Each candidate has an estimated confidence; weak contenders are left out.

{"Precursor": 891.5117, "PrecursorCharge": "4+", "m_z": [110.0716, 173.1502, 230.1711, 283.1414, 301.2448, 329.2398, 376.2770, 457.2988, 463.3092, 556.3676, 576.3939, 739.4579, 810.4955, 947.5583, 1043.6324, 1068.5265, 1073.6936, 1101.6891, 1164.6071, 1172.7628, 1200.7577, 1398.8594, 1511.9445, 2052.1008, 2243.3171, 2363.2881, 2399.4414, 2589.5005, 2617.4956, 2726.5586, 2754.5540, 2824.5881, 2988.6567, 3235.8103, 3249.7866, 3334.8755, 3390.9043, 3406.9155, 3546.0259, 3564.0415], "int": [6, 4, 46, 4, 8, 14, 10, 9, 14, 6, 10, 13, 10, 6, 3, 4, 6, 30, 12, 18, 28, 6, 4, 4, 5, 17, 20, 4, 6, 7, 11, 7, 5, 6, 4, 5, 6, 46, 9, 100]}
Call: (tmt)-VQVMGK(tmt)VPTISINK(tmt)TDGC(cam)HAYLSK(tmt) [99%]
Monoisotopic mass: 3562.0187 Da | Error: -0.3 ppm | Intensity explained: 57% | Bonds covered: 14 of 23 | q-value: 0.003 | Source protein: Adenylyl cyclase-associated protein 1 (CAP1, Q01518) | Protein's organism: Homo sapiens | Order taken from the database: M4-K6, P8-T9, S11-D16, G17-C18
Peak assignments: y1 at 376.28, y2 at 463.31, y3 at 576.39, y4 at 739.46, y5 at 810.50, y6 at 947.56, y8 at 1164.61, y14 at 2052.10, y17 at 2363.29, b1 at 329.24, b2 at 457.30, b3 at 556.37, b6 at 1101.69, b7 at 1200.76, b9 at 1398.86, b10 at 1511.94, b16 at 2399.44, b20 at 2824.59, a1 at 301.24, a6 at 1073.69, a7 at 1172.76, immonium H at 110.07, whole tag at 230.17

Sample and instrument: Organism(s): Homo sapiens. Peptides were produced with trypsin as the protease. These spectra were measured on Q Exactive HF-X. The peak lists were processed by MaxQuant, which moves fragments of known charge to their 1+ m/z.